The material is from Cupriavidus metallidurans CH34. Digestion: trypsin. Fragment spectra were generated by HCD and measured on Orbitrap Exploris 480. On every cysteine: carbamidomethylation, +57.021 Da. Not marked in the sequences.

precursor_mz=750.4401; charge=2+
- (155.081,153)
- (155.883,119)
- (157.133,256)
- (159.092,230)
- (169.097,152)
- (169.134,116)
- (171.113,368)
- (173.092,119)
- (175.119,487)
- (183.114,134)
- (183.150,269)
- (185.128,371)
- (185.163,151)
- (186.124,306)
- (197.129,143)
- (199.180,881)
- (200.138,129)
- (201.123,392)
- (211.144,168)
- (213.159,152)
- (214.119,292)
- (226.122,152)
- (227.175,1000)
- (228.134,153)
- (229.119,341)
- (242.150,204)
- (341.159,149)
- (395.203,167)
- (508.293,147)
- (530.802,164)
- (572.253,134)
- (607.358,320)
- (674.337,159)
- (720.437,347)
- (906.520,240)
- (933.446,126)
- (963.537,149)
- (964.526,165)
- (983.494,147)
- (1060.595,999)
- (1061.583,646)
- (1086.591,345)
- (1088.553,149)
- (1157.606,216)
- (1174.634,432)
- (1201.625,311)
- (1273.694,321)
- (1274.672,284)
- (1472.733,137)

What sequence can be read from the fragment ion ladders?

For the precursor at m/z 750.4401 in charge state 2+, the neutral mass is 1498.866 Da.

y fragments, read from the C-terminus, starting with one water and one proton (19.018):
y1 175.119: +156.101 = R
y3 395.203: +220.084 = maybe G + Y; order not shown
y4 508.293: +113.090 = L/I
y5 607.358: +99.065 = V
y6 720.437: +113.079 = L/I
y7 906.520: +186.083 = W
y8 963.537: +57.017 = G
y9 1060.595: +97.058 = P
y10 1174.634: +114.039 = N
y11 1273.694: +99.060 = V
From the last y ion to the intact peptide (MH+): 226.18 = a gap consistent with L/I + L/I

Putting the steps together: [226.18 Da]VNPGWLVL[220.084 Da]R. This is not a full sequence. Any L could be I.

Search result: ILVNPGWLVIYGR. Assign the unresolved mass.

226.18 = IL (calculated 226.168)
220.084 = YG (calculated 220.085)
The peptide's calculated mass is 1498.866 Da.

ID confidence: near certain
Assignments: 155.081 -> PG internal, 159.092 -> W immonium, 175.119 -> y(1), 185.163 -> LV-28 internal, 186.124 -> VN-28 internal, 199.180 -> a(2), 213.159 -> LV internal, 214.119 -> VN internal, 227.175 -> b(2), 341.159 -> PGW internal, 395.203 -> y(3), 508.293 -> y(4), 530.802 -> y(9)^2, 607.358 -> y(5), 720.437 -> y(6), 906.520 -> y(7), 963.537 -> y(8), 1060.595 -> y(9), 1157.606 -> y(10)-17, 1174.634 -> y(10), 1273.694 -> y(11)